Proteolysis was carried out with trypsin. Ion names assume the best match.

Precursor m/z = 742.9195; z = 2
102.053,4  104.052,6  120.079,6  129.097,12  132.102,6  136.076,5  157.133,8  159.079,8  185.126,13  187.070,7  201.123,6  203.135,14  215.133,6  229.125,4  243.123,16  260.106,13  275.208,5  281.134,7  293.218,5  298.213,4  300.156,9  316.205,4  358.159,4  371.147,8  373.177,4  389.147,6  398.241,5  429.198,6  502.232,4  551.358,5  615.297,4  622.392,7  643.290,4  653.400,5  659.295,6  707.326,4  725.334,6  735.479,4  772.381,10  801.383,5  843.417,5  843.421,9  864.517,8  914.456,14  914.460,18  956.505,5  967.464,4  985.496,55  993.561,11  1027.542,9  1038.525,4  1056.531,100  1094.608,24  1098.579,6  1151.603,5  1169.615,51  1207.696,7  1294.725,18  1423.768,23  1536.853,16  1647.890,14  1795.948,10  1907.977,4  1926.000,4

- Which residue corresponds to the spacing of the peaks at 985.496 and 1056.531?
  Peak-to-peak difference 71.035; matches alanine (A), residue mass 71.037.

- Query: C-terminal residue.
  That is leucine or isoleucine (L/I).

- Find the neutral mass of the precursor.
  1483.824 Da, from (m/z − 1.00728) × 2.

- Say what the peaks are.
  132.102 y1, 203.135 y2, 659.295 b6, 772.381 b7, 843.421 b8, 914.460 b9, 985.496 b10, 1056.531 b11, 1169.615 b12, 298.213 y3-H2O, 1038.525 b11-H2O, 1151.603 b12-H2O

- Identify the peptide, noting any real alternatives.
  DKDTQALAAAALLAL [99%]